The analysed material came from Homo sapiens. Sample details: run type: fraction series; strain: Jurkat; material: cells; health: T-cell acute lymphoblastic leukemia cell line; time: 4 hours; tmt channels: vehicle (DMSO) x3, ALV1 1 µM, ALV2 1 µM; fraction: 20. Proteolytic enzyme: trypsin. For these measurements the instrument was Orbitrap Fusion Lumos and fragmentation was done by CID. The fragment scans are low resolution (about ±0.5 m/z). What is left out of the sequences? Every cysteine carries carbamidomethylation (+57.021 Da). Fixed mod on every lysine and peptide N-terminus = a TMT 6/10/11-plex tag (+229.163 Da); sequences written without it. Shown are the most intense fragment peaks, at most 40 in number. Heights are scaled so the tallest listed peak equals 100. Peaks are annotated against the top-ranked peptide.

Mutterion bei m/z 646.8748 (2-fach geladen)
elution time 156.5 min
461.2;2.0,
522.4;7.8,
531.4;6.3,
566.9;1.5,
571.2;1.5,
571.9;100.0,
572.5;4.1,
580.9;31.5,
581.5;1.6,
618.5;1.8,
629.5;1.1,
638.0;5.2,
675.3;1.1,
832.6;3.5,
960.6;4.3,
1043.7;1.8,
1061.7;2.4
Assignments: 461.2 y4; 618.5 b3 +QLF; 832.6 b5 +TL; 960.6 b6 +Q; 1061.7 b7 +T; 1043.7 b7-H2O; 638.0 p-H2O++
Rank 1: QLFTLQTVN
Assignment confidence: 90%
Formula: C56[13C]4H98N13[15N]O17
Precursor mass error: +0.9 ppm
Protein match: Ubiquitin carboxyl-terminal hydrolase 11 (USP11, P51784)
Protein positions: 715-723
Measured neutral mass: 1291.735 Da
Stretches of unproven order: Q1-F3, T4-L5, V8-N9